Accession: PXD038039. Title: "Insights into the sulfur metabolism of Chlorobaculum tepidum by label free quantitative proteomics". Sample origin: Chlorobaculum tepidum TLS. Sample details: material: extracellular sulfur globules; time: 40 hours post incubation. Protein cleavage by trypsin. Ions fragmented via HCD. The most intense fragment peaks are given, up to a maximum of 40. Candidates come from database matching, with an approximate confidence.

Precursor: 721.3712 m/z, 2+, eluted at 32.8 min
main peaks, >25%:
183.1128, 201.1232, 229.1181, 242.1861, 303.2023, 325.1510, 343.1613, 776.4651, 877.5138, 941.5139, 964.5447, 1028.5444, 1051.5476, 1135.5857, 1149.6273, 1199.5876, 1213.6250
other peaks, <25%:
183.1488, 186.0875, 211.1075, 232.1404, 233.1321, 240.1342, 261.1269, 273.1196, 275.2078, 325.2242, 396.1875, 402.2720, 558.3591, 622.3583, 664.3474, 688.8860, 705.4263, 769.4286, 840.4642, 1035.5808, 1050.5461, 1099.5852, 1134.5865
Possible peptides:
- EVNASTAFSM[Oxidation]IKK (0.99)
Molecular formula: C62H104N16O21S
Error: -0.3 ppm
Explained intensity: 69%
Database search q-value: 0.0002
Measured neutral mass: 1440.728 Da
Annotation: int(NA) at 186.0875 | a2 at 201.1232 | b2-H2O at 211.1075 | b2 at 229.1181 | int(M[Oxidation]I-CO) at 233.1321 | int(IK) at 242.1861 | int(M[Oxidation]I) at 261.1269 | int(NAS) at 273.1196 | y2 at 275.2078 | b3-H2O at 325.1510 | b3 at 343.1613 | b4-H2O at 396.1875 | y5-CH4SO at 558.3591 | y5 at 622.3583 | y6-CH4SO at 705.4263 | y6 at 769.4286 | y7-CH4SO at 776.4651 | y7 at 840.4642 | y8-CH4SO at 877.5138 | y8 at 941.5139 | y9-CH4SO at 964.5447 | y9 at 1028.5444 | y10-CH4SO at 1035.5808 | y10 at 1099.5852 | y11-CH4SO at 1149.6273 | y11 at 1213.6250